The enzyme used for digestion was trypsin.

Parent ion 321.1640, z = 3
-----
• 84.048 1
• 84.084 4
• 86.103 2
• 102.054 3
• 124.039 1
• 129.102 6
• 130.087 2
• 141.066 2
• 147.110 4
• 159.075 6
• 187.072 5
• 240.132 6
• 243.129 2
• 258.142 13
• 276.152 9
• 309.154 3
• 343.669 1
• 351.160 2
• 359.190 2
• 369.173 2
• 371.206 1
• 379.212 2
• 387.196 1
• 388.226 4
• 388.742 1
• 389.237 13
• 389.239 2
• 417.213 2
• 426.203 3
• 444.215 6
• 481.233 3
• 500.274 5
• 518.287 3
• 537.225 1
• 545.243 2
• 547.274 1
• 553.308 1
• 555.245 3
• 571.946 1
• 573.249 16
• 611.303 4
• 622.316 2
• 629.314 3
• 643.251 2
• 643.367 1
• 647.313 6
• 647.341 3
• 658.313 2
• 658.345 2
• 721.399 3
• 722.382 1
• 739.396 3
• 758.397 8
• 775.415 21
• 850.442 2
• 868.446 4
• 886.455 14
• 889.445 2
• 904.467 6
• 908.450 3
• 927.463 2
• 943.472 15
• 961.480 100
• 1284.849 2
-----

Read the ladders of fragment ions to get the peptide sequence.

Precursor m/z 321.1640, charge 3+, neutral mass 960.470 Da.

y fragments, read from the C-terminus, starting with one water and one proton (19.018):
y1 147.110: +128.092 = K
y2 276.152: +129.042 = E
y3 389.239: +113.087 = L/I
y4 518.287: +129.048 = E
y5 647.313: +129.026 = E
y6 775.415: +128.102 = K
y7 904.467: +129.052 = E
MH+ exceeds the last y ion by 57.01, corresponding to G

b ladder, read from the N-terminal end, beginning with a proton (1.007):
b ion 187.072: +186.065 = a gap that could be W, or A + D, or E + G
b ion 444.215: +257.143 = a gap that could be E + K, or R + T
b ion 573.249: +129.034 = E
The whole peptide (MH+ - H2O) lies 370.22 above the last b ion, matching a gap, not read here

The matching peptide is GEKEELEK; 960.476 Da is its calculated mass. The masses do not tell L from I, so that choice is not read from the ladders.

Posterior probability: 99%
Fragment matches:
- imm E, 102.05
- y1-18, 129.10
- y1-17, 130.09
- y1, 147.11
- a2, 159.08
- b2, 187.07
- y2-18, 258.14
- y2, 276.15
- b6^2, 343.67
- y6-18^2, 379.21
- y3, 389.24
- b4-18, 426.20
- b4, 444.22
- y4-18, 500.27
- y4, 518.29
- b5-18, 555.25
- b5, 573.25
- y5-18, 629.31
- y5, 647.31
- y6-17, 758.40
- y6, 775.42
- y7-18, 886.46
- y7, 904.47
- precursor, 961.48